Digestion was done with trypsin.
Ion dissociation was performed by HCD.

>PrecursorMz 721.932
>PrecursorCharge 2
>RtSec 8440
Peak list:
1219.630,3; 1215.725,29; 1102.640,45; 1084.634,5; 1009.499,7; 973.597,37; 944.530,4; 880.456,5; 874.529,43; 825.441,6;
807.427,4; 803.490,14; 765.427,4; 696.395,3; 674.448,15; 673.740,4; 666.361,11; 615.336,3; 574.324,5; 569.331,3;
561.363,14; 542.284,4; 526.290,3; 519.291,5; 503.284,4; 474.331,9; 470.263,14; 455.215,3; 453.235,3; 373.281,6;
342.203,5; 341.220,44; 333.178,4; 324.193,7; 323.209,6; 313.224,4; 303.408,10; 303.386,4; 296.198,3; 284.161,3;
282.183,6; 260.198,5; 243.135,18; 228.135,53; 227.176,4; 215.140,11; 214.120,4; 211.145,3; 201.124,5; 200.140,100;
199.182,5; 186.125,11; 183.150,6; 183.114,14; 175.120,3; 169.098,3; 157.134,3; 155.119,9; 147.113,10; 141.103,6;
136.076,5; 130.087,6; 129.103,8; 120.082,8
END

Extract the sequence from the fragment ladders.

Neutral mass 1441.849 Da (precursor m/z 721.932, 2+).

With water plus a proton (19.018) as the starting point, the y ladder from the C-terminus reads:
y1 147.113: +128.095 = K
y2 260.198: +113.085 = L/I
y3 373.281: +113.083 = L/I
y4 474.331: +101.050 = T
y5 561.363: +87.032 = S
y6 674.448: +113.085 = L/I
y7 803.490: +129.042 = E
y8 874.529: +71.039 = A
y9 973.597: +99.068 = V
y10 1102.640: +129.043 = E
y11 1215.725: +113.085 = L/I
From the final y ion to the full peptide (MH+): 227.13 = a gap that could be A + R, or L/I + N, or Q + V

b ions, from the N-terminus, starting at a proton (1.007):
b2 228.135: +227.128 = a gap that could be A + R, or L/I + N, or Q + V
b3 341.220: +113.085 = L/I
b4 470.263: +129.043 = E
b5 569.331: +99.068 = V

These singly charged ions give only part of the sequence: [gap 227.128]LEVAELSTLLK. L = Leu or Ile.

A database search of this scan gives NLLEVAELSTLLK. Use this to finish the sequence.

The gap of 227.128 is NL, calculated 227.127.
Whole peptide: calculated 1441.839 Da, measured 1441.849.

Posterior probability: 99%
Ion assignments: [(147.113, "y1"), (260.198, "y2"), (373.281, "y3"), (474.331, "y4"), (561.363, "y5"), (674.448, "y6"), (803.490, "y7"), (874.529, "y8"), (973.597, "y9"), (1102.640, "y10"), (1215.725, "y11"), (228.135, "b2"), (341.220, "b3"), (470.263, "b4"), (569.331, "b5"), (129.103, "y1-H2O"), (130.087, "y1-NH3"), (1084.634, "y10-H2O"), (323.209, "b3-H2O"), (324.193, "b3-NH3"), (453.235, "b4-NH3"), (200.140, "a2"), (313.224, "a3"), (183.114, "internal LS-H2O"), (199.182, "internal LL-CO"), (201.124, "internal LS"), (215.140, "internal TL"), (227.176, "internal LL"), (243.135, "internal LE"), (342.203, "internal LEV")]